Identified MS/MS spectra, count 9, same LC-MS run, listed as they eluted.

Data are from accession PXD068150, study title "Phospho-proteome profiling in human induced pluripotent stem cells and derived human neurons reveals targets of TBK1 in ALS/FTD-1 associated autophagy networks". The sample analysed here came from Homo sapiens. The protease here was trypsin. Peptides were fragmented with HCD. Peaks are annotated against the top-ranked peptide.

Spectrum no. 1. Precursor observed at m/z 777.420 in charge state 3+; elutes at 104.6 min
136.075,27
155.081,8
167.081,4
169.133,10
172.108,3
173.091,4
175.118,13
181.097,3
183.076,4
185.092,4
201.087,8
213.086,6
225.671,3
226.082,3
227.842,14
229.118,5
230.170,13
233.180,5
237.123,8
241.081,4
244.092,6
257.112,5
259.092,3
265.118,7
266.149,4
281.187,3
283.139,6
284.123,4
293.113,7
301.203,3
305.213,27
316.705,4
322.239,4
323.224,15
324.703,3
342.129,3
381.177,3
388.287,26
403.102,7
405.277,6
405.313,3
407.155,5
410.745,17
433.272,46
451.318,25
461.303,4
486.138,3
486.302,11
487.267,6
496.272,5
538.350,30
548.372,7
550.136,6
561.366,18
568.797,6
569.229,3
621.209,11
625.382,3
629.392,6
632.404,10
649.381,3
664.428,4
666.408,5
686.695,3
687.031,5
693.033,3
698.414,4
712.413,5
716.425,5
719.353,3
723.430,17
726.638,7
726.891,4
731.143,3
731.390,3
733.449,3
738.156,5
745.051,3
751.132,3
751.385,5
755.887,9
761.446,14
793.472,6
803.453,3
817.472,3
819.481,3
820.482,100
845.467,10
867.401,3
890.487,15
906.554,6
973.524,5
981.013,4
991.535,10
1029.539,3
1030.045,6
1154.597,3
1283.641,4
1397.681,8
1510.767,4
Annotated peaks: 451.32 y_1 +K[TMTpro] | 538.35 y_2 +S | 666.41 y_3 +Q | 723.43 y_4 +G | 820.48 y_5 +P | 410.75 y_5++ | 561.37 b_2 +K[TMTpro]Q | 281.19 b_2++ | 632.40 b_3 +A | 316.71 b_3++ | 761.45 b_4 +E | 890.49 b_5 +E | 991.54 b_6 +T | 496.27 b_6++ | 1154.60 b_7 +Y | 1283.64 b_8 +E | 1397.68 b_9 +N | 1510.77 b_10 +I | 755.89 b_10++ | 649.38 y_3-NH3 | 324.70 y_3-H2O++ | 803.45 y_5-NH3 | 973.52 b_6-H2O | 487.27 b_6-H2O++ | 568.80 b_7-H2O++ | 405.31 a_1 | 733.45 a_4 | 155.08 internal PG | 173.09 internal AE-CO | 183.08 internal AE-H2O | 201.09 internal AE | 226.08 internal EN-H2O | 237.12 internal TY-CO | 241.08 internal EE-H2O | 244.09 internal EN | 259.09 internal EE | 265.12 internal TY | 283.14 internal PGQ | 293.11 internal YE | 407.16 internal YEN | 136.08 immonium Y | 305.21 tag ion
Best candidate: K[TMTpro]QAEETYENIPGQSK[TMTpro] (confidence 99%)
Share of listed intensity explained: 55%
Cleavages seen: 13 of 14
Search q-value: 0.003

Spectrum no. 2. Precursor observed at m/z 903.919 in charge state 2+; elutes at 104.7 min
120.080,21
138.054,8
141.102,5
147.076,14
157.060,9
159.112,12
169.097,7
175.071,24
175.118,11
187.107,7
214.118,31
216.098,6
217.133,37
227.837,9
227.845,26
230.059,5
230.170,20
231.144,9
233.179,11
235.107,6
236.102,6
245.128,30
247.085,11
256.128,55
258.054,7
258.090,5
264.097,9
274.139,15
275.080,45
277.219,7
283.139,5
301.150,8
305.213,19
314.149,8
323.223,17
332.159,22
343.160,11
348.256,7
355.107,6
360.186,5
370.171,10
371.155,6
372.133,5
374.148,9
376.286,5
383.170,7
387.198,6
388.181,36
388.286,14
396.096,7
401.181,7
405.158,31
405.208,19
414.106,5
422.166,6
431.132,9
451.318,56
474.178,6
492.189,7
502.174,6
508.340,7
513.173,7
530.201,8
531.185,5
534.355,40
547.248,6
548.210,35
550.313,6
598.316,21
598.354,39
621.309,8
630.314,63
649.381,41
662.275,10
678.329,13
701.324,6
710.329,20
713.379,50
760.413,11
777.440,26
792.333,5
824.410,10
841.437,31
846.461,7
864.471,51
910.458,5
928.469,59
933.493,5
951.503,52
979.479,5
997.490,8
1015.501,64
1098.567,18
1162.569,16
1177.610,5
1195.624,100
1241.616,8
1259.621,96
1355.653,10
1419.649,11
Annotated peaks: 451.32 y_1 +K[TMTpro] | 598.35 y_2 +M[Oxidation] | 713.38 y_3 +D | 841.44 y_4 +Q | 928.47 y_5 +S | 1015.50 y_6 +S | 1162.57 y_7 +F | 1259.62 y_8 +P | 630.31 y_8++ | 1419.65 y_9 +C[Carbamidomethyl] | 710.33 y_9++ | 175.07 b_2 +SS | 274.14 b_3 +V | 388.18 b_4 +N | 548.21 b_5 +C[Carbamidomethyl] | 792.33 b_7 +PF | 534.36 y_2-CH4SO | 649.38 y_3-CH4SO | 777.44 y_4-CH4SO | 824.41 y_4-NH3 | 864.47 y_5-CH4SO | 910.46 y_5-H2O | 951.50 y_6-CH4SO | 997.49 y_6-H2O | 1098.57 y_7-CH4SO | 1195.62 y_8-CH4SO | 1241.62 y_8-H2O | 598.32 y_8-CH4SO++ | 621.31 y_8-H2O++ | 1355.65 y_9-CH4SO | 678.33 y_9-CH4SO++ | 701.32 y_9-H2O++ | 157.06 b_2-H2O | 256.13 b_3-H2O | 370.17 b_4-H2O | 371.16 b_4-NH3 | 530.20 b_5-H2O | 531.19 b_5-NH3 | 147.08 a_2 | 360.19 a_4 | 159.11 internal SV-CO | 169.10 internal SV-H2O | 187.11 internal SV | 214.12 internal VN | 216.10 internal SQ | 217.13 internal PF-CO | 235.11 internal FS | 245.13 internal PF | 247.09 internal NC[Carbamidomethyl]-CO | 258.09 internal C[Carbamidomethyl]P | 275.08 internal NC[Carbamidomethyl] | 283.14 internal SVN-H2O | 301.15 internal SVN | 314.15 internal PFS-H2O | 332.16 internal PFS | 372.13 internal NC[Carbamidomethyl]P | 374.15 internal VNC[Carbamidomethyl] | 405.16 internal C[Carbamidomethyl]PF | 492.19 internal C[Carbamidomethyl]PFS | 547.25 internal PFSSQ | 662.28 internal PFSSQD | 120.08 immonium F | 305.21 tag ion
Best candidate: SSVNC[Carbamidomethyl]PFSSQDM[Oxidation]K[TMTpro] (confidence 99%)
Share of listed intensity explained: 82%
Cleavages seen: 11 of 12
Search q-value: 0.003

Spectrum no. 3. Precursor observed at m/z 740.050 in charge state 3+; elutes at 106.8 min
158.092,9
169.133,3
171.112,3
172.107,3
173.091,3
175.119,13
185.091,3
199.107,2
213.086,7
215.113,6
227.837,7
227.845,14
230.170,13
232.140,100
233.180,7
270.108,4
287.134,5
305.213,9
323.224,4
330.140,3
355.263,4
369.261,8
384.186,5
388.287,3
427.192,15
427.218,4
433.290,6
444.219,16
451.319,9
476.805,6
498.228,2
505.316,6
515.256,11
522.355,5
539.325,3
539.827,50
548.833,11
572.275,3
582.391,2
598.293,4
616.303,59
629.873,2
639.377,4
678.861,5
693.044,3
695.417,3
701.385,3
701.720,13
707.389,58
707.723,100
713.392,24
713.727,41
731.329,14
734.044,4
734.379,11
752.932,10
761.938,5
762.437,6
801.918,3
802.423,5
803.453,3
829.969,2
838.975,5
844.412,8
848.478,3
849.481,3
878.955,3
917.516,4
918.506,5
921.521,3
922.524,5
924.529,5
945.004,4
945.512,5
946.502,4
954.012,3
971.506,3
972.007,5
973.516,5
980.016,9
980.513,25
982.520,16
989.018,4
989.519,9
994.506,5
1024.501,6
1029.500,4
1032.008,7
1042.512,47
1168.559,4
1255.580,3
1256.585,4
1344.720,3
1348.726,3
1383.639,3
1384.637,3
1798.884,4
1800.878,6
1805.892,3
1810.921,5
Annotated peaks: 175.12 y_1 +R | 232.14 y_2 +G | 444.22 y_4 +PN[Deamidated] | 515.26 y_5 +A | 616.30 y_6 +T | 731.33 y_7 +D | 844.41 y_8 +L | 369.26 b_1++ +[TMTpro]-K[TMTpro] | 433.29 b_2++ +Q | 476.81 b_3++ +S | 505.32 b_4++ +G | 548.83 b_5++ +S | 801.92 b_9++ | 158.09 y_1-NH3 | 215.11 y_2-NH3 | 330.14 y_3-NH3 | 427.19 y_4-NH3 | 498.23 y_5-NH3 | 598.29 y_6-H2O | 1024.50 y_10-H3PO4 | 1168.56 y_12-H3PO4 | 1255.58 y_13-H3PO4 | 1383.64 y_14-H3PO4 | 539.83 b_5-H2O++ | 678.86 b_7-H2O++ | 695.42 b_8-H3PO4++ | 752.93 b_9-H3PO4++ | 803.45 b_10-H3PO4++ | 838.98 b_11-H3PO4++ | 878.96 b_11-H2O++ | 973.52 b_14-H3PO4++ | 707.39 precursor-H3PO4+++ | 734.04 precursor-H2O+++ | 734.38 precursor-NH3+++ | 173.09 internal TA | 185.09 internal SP | 213.09 internal PN[Deamidated] | 270.11 internal PN[Deamidated]G | 305.21 tag ion | 707.72 precursor-H3PO4+++ isotope | 802.42 b_9++ isotope | 1256.59 y_13-H3PO4 isotope | 1384.64 y_14-H3PO4 isotope
Best candidate: [TMTpro]-K[TMTpro]QSGSPT[Phospho]LDTAPN[Deamidated]GR (confidence 90%)
Share of listed intensity explained: 60%
Cleavages seen: 12 of 14

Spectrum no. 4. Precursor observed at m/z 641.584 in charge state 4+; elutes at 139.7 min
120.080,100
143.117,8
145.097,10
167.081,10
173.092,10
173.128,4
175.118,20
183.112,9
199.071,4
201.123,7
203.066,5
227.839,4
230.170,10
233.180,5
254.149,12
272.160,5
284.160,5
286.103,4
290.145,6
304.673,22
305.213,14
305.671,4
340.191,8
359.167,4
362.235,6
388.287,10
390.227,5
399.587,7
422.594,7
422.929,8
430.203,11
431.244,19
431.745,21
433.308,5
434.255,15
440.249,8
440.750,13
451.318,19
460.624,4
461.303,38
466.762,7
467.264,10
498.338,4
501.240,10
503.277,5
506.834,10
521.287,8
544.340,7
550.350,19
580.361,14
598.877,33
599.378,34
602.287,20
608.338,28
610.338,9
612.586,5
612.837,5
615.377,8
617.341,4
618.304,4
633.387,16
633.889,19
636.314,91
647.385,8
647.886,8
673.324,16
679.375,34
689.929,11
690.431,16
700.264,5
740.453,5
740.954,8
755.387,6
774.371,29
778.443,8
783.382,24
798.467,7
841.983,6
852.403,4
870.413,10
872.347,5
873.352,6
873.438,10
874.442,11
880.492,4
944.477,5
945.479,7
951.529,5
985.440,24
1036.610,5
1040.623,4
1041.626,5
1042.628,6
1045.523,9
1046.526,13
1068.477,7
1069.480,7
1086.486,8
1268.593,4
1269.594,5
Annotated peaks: 451.32 y_1 +K[TMTpro] | 580.36 y_2 +E | 506.83 y_3++ +K[TMTpro] | 550.35 y_4++ +S | 598.88 y_5++ +P | 399.59 y_5+++ | 434.26 b_1 +[TMTpro]-E | 521.29 b_2 +S | 636.31 b_3 +D | 783.38 b_4 +F | 870.41 b_5 +S | 985.44 b_6 +D | 1086.49 b_7 +T | 433.31 y_1-H2O | 633.39 y_6-H3PO4++ | 689.93 y_7-H3PO4++ | 740.45 y_8-H3PO4++ | 503.28 b_2-H2O | 618.30 b_3-H2O | 852.40 b_5-H2O | 1068.48 b_7-H2O | 1268.59 b_9-H3PO4 | 755.39 a_4 | 120.08 immonium F | 305.21 tag ion | 599.38 y_5++ isotope | 633.89 y_6-H3PO4++ isotope | 690.43 y_7-H3PO4++ isotope | 740.95 y_8-H3PO4++ isotope | 1069.48 b_7-H2O isotope | 1269.59 b_9-H3PO4 isotope
Best candidate: [TMTpro]-ESDFSDTLS[Phospho]PSK[TMTpro]EK[TMTpro] at M+1 (confidence 99%)
Share of listed intensity explained: 45%
Cleavages seen: 12 of 13
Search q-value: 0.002

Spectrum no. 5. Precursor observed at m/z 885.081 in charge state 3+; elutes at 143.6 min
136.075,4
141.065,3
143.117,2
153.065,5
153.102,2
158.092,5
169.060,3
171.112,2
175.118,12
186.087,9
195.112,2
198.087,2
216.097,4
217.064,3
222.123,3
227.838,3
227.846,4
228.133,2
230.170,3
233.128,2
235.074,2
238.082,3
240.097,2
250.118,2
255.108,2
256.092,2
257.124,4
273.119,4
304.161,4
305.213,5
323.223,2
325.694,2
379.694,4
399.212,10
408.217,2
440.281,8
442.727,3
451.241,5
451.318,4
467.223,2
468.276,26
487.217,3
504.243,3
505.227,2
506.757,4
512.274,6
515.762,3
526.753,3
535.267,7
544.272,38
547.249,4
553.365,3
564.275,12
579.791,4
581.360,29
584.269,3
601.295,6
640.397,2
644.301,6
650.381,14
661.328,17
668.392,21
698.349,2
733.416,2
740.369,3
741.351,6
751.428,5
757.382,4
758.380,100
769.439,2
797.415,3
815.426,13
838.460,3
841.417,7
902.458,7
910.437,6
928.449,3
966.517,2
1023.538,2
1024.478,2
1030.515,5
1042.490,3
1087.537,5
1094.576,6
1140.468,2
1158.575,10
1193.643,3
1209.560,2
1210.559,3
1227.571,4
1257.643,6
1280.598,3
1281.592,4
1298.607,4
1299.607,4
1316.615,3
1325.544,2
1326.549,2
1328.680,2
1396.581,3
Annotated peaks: 175.12 y_1 +R | 304.16 y_2 +E | 467.22 y_3 +Y | 564.28 y_4 +P | 661.33 y_5 +P | 758.38 y_6 +P | 379.69 y_6++ | 1140.47 y_9 +NST[Phospho] | 1325.54 y_11 +NA | 1396.58 y_12 +A | 468.28 b_1 +[TMTpro]-Y | 581.36 b_2 +L | 668.39 b_3 +S | 815.43 b_4 +M[Oxidation] | 902.46 b_5 +S | 1030.52 b_6 +Q | 1087.54 b_7 +G | 1158.58 b_8 +A | 1257.64 b_9 +V | 1328.68 b_10 +A | 158.09 y_1-NH3 | 547.25 y_4-NH3 | 644.30 y_5-NH3 | 740.37 y_6-H2O | 741.35 y_6-NH3 | 841.42 y_7-H3PO4 | 928.45 y_8-H3PO4 | 1042.49 y_9-H3PO4 | 1227.57 y_11-H3PO4 | 1298.61 y_12-H3PO4 | 650.38 b_3-H2O | 751.43 b_4-CH4SO | 797.42 b_4-H2O | 838.46 b_5-CH4SO | 966.52 b_6-CH4SO | 1023.54 b_7-CH4SO | 1094.58 b_8-CH4SO | 1193.64 b_9-CH4SO | 440.28 a_1 | 553.37 a_2 | 640.40 a_3 | 143.12 internal AV-CO | 171.11 internal AV | 186.09 internal QG | 195.11 internal PP | 198.09 internal SQ-H2O | 216.10 internal SQ | 217.06 internal SM[Oxidation]-H2O | 228.13 internal GAV | 235.07 internal SM[Oxidation] | 255.11 internal SQG-H2O | 257.12 internal QGA | 273.12 internal SQG | 487.22 internal PPYE | 584.27 internal PPPYE | 136.08 immonium Y | 305.21 tag ion | 1299.61 y_12-H3PO4 isotope | 1326.55 y_11 isotope
Best candidate: [TMTpro]-YLSM[Oxidation]SQGAVANANST[Phospho]PPPYER (confidence 90%); alternatively [TMTpro]-YLSM[Oxidation]SQGAVANANS[Phospho]TPPPYER (confidence 5%)
The site of the modification is ambiguous.
Share of listed intensity explained: 71%
Cleavages seen: 17 of 20

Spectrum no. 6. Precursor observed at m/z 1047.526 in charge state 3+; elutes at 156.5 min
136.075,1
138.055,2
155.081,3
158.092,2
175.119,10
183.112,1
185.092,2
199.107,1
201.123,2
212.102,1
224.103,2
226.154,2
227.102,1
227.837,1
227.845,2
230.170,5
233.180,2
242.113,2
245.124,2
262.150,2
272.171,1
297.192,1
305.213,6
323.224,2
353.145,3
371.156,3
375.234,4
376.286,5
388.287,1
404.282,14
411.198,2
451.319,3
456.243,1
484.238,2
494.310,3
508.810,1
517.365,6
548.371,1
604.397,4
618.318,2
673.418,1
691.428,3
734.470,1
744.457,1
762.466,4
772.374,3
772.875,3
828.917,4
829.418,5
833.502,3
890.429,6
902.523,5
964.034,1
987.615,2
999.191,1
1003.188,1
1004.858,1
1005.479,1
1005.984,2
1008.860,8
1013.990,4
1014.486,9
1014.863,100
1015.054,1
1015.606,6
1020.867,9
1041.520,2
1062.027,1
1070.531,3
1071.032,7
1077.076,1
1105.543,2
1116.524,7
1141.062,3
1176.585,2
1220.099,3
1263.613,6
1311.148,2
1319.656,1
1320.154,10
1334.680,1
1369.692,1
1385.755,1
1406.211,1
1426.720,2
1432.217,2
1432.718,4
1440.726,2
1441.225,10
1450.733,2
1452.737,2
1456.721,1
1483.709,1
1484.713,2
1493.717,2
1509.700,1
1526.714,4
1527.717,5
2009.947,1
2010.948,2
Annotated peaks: 175.12 y_1 +R | 262.15 y_2 +S | 375.23 y_3 +L | 618.32 y_6 +GGE | 890.43 y_9 +GSQ | 1116.52 y_11 +PE | 772.37 y_15++ | 828.92 y_16++ +L | 1013.99 y_20++ | 1070.53 y_21++ +L | 404.28 b_1 +[TMTpro]-V | 517.37 b_2 +L | 604.40 b_3 +S | 691.43 b_4 +S | 762.47 b_5 +A | 833.50 b_6 +A | 158.09 y_1-NH3 | 245.12 y_2-NH3 | 1526.71 y_15-NH3 | 2009.95 y_20-NH3 | 1005.48 y_20-NH3++ | 1062.03 y_21-NH3++ | 1319.66 y_27-H3PO4++ | 673.42 b_4-H2O | 744.46 b_5-H2O | 902.52 b_7-H3PO4 | 1015.61 b_8-H3PO4 | 1385.76 b_12-H3PO4 | 376.29 a_1 | 734.47 a_5 | 1041.52 precursor-NH3+++ | 224.10 internal PGS-H2O | 242.11 internal PGS | 371.16 internal PGSE | 484.24 internal PGSEL | 305.21 tag ion | 772.88 y_15++ isotope | 829.42 y_16++ isotope | 1005.98 y_20-NH3++ isotope | 1014.49 y_20++ isotope | 1071.03 y_21++ isotope | 1320.15 y_27-H3PO4++ isotope | 1527.72 y_15-NH3 isotope | 2010.95 y_20-NH3 isotope
Best candidate: [TMTpro]-VLSSAAS[Phospho]LPGSELPSSRPEGSQGGELSR at M+1 (confidence 99%)
Share of listed intensity explained: 43%
Cleavages seen: 16 of 27
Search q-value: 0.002

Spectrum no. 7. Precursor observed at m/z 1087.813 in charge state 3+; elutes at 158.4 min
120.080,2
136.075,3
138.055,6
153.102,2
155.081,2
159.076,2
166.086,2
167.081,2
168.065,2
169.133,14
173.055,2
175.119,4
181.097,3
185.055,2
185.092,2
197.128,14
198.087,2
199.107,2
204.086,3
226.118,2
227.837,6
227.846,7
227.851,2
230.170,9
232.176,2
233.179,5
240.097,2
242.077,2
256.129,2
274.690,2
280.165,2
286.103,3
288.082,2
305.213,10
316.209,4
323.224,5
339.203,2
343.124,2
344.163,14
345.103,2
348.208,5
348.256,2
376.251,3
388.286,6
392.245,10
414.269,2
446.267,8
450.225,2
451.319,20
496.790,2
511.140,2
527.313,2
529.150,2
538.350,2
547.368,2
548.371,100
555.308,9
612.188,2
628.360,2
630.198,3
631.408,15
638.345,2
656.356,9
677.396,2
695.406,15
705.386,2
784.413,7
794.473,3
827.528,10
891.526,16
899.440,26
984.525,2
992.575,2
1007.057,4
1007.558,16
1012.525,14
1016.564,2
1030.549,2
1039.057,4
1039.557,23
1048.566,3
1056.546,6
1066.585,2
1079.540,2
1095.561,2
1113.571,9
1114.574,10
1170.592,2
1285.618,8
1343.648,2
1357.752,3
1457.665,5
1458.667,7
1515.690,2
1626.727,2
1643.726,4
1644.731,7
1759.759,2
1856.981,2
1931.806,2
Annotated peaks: 451.32 y_1 +K[TMTpro] | 548.37 y_2 +P | 274.69 y_2++ | 695.41 y_3 +M[Oxidation] | 348.21 y_3++ | 794.47 y_4 +V | 891.53 y_5 +P | 446.27 y_5++ | 992.58 y_6 +T | 496.79 y_6++ | 392.25 b_1 +[TMTpro]-S | 555.31 b_2 +Y | 656.36 b_3 +T | 784.41 b_4 +Q | 899.44 b_5 +D | 1012.53 b_6 +L | 1113.57 b_7 +T | 1170.59 b_8 +G | 1285.62 b_9 +D | 1457.67 b_11 +GD | 1643.73 b_13 +GE | 631.41 y_3-CH4SO | 677.40 y_3-H2O | 316.21 y_3-CH4SO++ | 827.53 y_5-CH4SO | 414.27 y_5-CH4SO++ | 638.35 b_3-H2O | 1095.56 b_7-H2O | 527.31 a_2 | 628.36 a_3 | 984.53 a_6 | 159.08 internal TG | 169.13 internal PV-CO | 173.06 internal GD | 181.10 internal TP-H2O | 197.13 internal PV | 199.11 internal TP | 288.08 internal DGD | 344.16 internal PVM[Oxidation] | 345.10 internal GDGD | 136.08 immonium Y | 305.21 tag ion | 1114.57 b_7 isotope | 1458.67 b_11 isotope | 1644.73 b_13 isotope
Best candidate: [TMTpro]-SYTQDLTGDGDGEDGDGS[Phospho]DTPVM[Oxidation]PK[TMTpro] (confidence 95%)
Share of listed intensity explained: 69%
Cleavages seen: 17 of 24
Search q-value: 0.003

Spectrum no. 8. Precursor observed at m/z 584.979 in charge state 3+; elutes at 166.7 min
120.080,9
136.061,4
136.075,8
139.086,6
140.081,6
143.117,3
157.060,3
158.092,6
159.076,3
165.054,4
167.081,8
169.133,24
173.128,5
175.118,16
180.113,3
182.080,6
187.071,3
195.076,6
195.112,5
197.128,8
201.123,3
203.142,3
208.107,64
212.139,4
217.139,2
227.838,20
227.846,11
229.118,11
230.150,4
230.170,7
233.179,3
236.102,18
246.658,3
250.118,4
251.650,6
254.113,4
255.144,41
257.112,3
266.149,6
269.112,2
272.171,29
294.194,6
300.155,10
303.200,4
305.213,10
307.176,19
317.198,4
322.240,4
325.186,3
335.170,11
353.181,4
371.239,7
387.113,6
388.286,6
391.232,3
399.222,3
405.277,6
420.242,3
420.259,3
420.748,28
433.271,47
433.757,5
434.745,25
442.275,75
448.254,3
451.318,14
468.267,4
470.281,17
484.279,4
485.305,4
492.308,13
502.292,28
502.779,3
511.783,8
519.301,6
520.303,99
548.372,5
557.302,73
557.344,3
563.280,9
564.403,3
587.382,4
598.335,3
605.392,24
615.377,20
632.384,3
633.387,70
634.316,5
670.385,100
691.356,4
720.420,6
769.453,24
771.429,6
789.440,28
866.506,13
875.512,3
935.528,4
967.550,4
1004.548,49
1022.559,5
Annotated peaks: 175.12 y_1 +R | 272.17 y_2 +P | 371.24 y_3 +V | 442.28 y_4 +A | 557.30 y_5 +D | 670.39 y_6 +L | 769.45 y_7 +V | 866.51 y_8 +P | 433.76 y_8++ | 433.27 b_1 +[TMTpro]-Q | 520.30 b_2 +S | 633.39 b_3 +I | 720.42 b_4 +S | 158.09 y_1-NH3 | 255.14 y_2-NH3 | 935.53 y_9-H3PO4 | 468.27 y_9-H3PO4++ | 1022.56 y_10-H3PO4 | 511.78 y_10-H3PO4++ | 502.29 b_2-H2O | 615.38 b_3-H2O | 789.44 b_5-H3PO4 | 405.28 a_1 | 492.31 a_2 | 605.39 a_3 | 159.08 internal DA-CO | 169.13 internal PV-CO | 173.13 internal SI-CO | 187.07 internal DA | 197.13 internal PV | 201.12 internal SI | 229.12 internal LD | 300.16 internal LDA | 399.22 internal VLDA | 305.21 tag ion
Best candidate: [TMTpro]-QSISS[Phospho]PVLDAVPR (confidence 99%)
Share of listed intensity explained: 62%
Cleavages seen: 12 of 12
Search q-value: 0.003

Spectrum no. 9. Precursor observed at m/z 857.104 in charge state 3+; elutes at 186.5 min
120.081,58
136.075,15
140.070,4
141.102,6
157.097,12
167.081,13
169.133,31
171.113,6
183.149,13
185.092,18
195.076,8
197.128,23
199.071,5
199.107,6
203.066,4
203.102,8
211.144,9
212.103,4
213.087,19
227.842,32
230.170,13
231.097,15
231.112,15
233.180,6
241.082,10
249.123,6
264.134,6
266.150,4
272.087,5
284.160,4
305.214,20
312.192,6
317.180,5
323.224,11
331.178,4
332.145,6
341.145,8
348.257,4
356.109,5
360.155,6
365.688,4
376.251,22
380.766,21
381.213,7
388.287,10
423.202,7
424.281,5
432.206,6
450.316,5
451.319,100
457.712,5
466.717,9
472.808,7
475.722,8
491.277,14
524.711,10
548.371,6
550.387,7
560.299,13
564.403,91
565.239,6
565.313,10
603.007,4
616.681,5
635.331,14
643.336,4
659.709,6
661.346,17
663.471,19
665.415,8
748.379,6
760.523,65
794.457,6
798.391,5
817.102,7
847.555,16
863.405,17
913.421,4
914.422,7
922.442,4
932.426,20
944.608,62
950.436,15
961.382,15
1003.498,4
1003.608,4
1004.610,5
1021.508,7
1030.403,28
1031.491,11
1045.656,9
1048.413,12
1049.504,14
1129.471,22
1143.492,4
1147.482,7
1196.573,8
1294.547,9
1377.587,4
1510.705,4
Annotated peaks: 451.32 y_1 +K[TMTpro] | 564.40 y_2 +L | 663.47 y_3 +V | 760.52 y_4 +P | 380.77 y_4++ | 847.56 y_5 +S | 424.28 y_5++ | 944.61 y_6 +P | 472.81 y_6++ | 1045.66 y_7 +T | 376.25 b_1 +[TMTpro]-A | 491.28 b_2 +N[Deamidated] | 961.38 b_6 | 1048.41 b_7 +S | 1147.48 b_8 +V | 1294.55 b_9 +F | 1031.49 y_16-NH3++ | 560.30 b_3-H3PO4 | 661.35 b_4-H3PO4 | 748.38 b_5-H3PO4 | 863.41 b_6-H3PO4 | 950.44 b_7-H3PO4 | 1030.40 b_7-H2O | 1049.50 b_8-H3PO4 | 1129.47 b_8-H2O | 1196.57 b_9-H3PO4 | 1377.59 b_10-H2O | 348.26 a_1 | 157.10 internal PS-CO | 167.08 internal PS-H2O | 169.13 internal PV-CO | 171.11 internal TP-CO | 185.09 internal PS | 197.13 internal PV | 199.11 internal TP | 203.07 internal SD | 203.10 internal TE-CO | 213.09 internal TE-H2O | 231.10 internal TE | 231.11 internal FT-H2O | 249.12 internal FT | 266.15 internal SPV-H2O | 284.16 internal SPV | 332.15 internal TET | 381.21 internal PSPV | 120.08 immonium F | 305.21 tag ion
Best candidate: [TMTpro]-AN[Deamidated]S[Phospho]TSDSVFTETPSPVLK[TMTpro] (confidence 90%)
Share of listed intensity explained: 70%
Cleavages seen: 13 of 17